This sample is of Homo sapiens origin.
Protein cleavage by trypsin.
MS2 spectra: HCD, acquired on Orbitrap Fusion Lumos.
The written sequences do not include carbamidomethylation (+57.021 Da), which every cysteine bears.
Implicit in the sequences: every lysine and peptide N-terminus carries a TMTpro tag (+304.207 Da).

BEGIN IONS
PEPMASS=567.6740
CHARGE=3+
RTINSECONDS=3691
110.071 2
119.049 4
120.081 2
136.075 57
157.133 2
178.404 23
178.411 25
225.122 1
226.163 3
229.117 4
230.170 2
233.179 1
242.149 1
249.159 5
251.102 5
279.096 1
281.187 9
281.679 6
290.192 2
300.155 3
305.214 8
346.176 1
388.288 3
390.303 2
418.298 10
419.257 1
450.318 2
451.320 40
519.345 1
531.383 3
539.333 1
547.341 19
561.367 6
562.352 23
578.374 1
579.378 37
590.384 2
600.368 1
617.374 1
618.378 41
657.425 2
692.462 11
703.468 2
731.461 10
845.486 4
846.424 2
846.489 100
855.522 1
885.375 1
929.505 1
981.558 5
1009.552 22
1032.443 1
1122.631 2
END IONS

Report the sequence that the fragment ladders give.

For the precursor at m/z 567.6740 in charge state 3+, the neutral mass is 1700.000 Da.

With water plus a proton (19.018) as the starting point, the y ladder from the C-terminus reads:
y1 451.320: +432.302 = K(+304.21)
y2 579.378: +128.058 = Q
y3 692.462: +113.084 = L/I
y4 855.522: +163.060 = Y
Beyond the last y ion, up to the whole peptide (MH+): 845.49 = a stretch of undetermined residues

b ions: N-terminus first, starting mass one proton (1.007):
b1 418.298: +417.291 = L/I with the terminal +304.21
b2 547.341: +129.043 = E
b3 618.378: +71.037 = A
b4 731.461: +113.083 = L/I
b5 846.489: +115.028 = D
b6 1009.552: +163.063 = Y
b7 1122.631: +113.079 = L/I
Remainder from the last b ion to MH+ minus water: 560.37 = perhaps K(+304.21) + Q (order unknown)

The peptide that matches is LEALDYLQK, with a calculated mass of 1700.001 Da. Note that the steps do not separate L from I.

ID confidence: very strong
Fragment assignments: 451.320 y1, 226.163 y1(2+), 579.378 y2, 290.192 y2(2+), 692.462 y3, 855.522 y4, 418.298 b1, 547.341 b2, 618.378 b3, 731.461 b4, 846.489 b5, 1009.552 b6, 1122.631 b7, 561.367 y2-18, 562.352 y2-17, 281.679 y2-17(2+), 600.368 b3-18, 390.303 a1, 519.345 a2, 590.384 a3, 703.468 a4, 981.558 a6, 229.117 LD internal, 242.149 LQ internal, 251.102 DY-28 internal, 279.096 DY internal, 300.155 ALD internal, 136.075 imm Y, 305.214 intact tag